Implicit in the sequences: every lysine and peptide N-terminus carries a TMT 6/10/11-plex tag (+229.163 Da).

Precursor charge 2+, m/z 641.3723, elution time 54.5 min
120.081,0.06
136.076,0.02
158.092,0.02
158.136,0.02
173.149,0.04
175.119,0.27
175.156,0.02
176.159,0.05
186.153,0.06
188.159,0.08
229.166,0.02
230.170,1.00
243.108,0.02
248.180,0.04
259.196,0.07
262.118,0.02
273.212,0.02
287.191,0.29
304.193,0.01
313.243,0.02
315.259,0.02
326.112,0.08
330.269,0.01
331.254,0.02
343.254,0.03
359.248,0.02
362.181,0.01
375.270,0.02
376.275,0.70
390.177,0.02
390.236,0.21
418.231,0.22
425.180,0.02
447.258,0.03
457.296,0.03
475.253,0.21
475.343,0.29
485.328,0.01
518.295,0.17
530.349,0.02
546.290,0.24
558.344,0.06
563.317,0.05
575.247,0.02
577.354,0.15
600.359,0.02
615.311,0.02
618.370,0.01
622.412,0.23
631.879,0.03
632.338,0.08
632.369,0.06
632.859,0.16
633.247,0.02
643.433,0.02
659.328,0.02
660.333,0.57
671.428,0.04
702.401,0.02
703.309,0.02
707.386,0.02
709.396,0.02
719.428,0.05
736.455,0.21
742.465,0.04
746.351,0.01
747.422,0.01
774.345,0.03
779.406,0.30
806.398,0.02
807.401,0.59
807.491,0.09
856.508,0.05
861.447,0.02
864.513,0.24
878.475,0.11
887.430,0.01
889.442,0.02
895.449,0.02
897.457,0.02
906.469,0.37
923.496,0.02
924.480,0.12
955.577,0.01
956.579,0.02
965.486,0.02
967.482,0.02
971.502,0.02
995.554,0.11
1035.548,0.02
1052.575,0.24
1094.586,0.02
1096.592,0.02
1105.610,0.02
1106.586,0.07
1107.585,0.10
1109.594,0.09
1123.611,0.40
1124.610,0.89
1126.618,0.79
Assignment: GMGANFVK
Assignment confidence: 99%
Alternative assignments: -
Elemental formula: C52[13C]8H98N12[15N]2O14S | Precursor error: -1.3 ppm | Share of listed intensity explained: 59% | Measured neutral mass: 1280.730 Da | Stretches of unproven order: none
Fragment matches: 120.08 is F immonium; 230.17 is intact tag; 243.11 is int(GAN); 259.20 is a1; 262.12 is int(NF); 287.19 is b1; 359.25 is y1-NH3; 376.28 is y1; 390.18 is int(GANF); 390.24 is a2; 418.23 is b2; 447.26 is a3; 475.25 is b3; 475.34 is y2; 518.30 is a4; 546.29 is b4; 622.41 is y3; 632.34 is a5; 632.37 is parent-H2O²⁺; 632.86 is parent-NH3²⁺; 660.33 is b5; 719.43 is y4-NH3; 736.46 is y4; 779.41 is a6; 807.40 is b6; 807.49 is y5; 864.51 is y6; 878.48 is a7; 889.44 is b7-NH3; 906.47 is b7; 995.55 is y7

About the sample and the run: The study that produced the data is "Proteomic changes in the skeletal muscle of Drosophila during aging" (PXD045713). Sampled organism(s): Drosophila melanogaster. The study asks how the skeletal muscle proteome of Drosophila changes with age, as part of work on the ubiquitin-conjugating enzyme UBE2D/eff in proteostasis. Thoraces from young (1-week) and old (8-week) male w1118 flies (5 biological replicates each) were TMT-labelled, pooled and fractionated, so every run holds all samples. Peptides were generated by digestion with trypsin. Precursors were fragmented using HCD; instrument: Orbitrap Fusion.